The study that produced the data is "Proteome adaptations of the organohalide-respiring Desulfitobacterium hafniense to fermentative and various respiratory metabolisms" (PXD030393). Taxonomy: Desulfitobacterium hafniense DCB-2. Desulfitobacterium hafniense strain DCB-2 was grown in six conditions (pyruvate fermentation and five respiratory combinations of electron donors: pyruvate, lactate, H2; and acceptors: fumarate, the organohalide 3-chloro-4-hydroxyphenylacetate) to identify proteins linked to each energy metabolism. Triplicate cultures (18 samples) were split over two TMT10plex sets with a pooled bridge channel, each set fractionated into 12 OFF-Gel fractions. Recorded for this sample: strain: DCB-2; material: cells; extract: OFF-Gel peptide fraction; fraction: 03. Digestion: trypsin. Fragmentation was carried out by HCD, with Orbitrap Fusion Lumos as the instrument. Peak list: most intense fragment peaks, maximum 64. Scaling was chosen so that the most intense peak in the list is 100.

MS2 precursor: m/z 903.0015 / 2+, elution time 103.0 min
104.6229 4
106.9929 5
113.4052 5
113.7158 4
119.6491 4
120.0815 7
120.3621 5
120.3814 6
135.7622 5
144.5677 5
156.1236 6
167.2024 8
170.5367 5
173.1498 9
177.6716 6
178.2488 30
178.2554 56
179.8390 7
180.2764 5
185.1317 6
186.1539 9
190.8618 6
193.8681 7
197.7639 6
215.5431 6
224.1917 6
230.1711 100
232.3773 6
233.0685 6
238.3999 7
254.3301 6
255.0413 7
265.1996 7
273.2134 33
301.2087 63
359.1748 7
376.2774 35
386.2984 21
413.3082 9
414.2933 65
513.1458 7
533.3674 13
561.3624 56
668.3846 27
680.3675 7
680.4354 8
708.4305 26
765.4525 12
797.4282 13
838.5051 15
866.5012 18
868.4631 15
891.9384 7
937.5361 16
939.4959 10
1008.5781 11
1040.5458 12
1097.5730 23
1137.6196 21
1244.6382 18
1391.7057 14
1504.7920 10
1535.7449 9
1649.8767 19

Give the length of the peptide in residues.
12 residues.

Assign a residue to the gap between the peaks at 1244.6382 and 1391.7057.
The interval measures 147.0675 and matches phenylalanine (F), residue mass 147.0684.

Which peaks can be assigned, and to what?
376.2774,y1 +K[+229.1629]
668.3846,y3 +YE
797.4282,y4 +E
868.4631,y5 +A
939.4959,y6 +A
1040.5458,y7 +T
1097.5730,y8 +G
1244.6382,y9 +F
1391.7057,y10 +F
1504.7920,y11 +L
301.2087,b1 +[+229.1629]-A
414.2933,b2 +L
561.3624,b3 +F
708.4305,b4 +F
765.4525,b5 +G
866.5012,b6 +T
937.5361,b7 +A
1008.5781,b8 +A
1137.6196,b9 +E
273.2134,a1
386.2984,a2
533.3674,a3
680.4354,a4
838.5051,a6
120.0815,immonium F
230.1711,intact tag

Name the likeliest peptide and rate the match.
[+229.1629]-ALFFGTAAEYEK[+229.1629]
Probability: 99%
Not ruled out: none

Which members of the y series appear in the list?
y1, y3, y4, y5, y6, y7, y8, y9, y10 and y11.

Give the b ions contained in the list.
b1, b2, b3, b4, b5, b6, b7, b8 and b9.

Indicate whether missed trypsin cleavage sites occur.
Missed cleavages: none.

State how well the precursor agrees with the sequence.
We calculate m/z 902.9979, so the error is +4.0 ppm.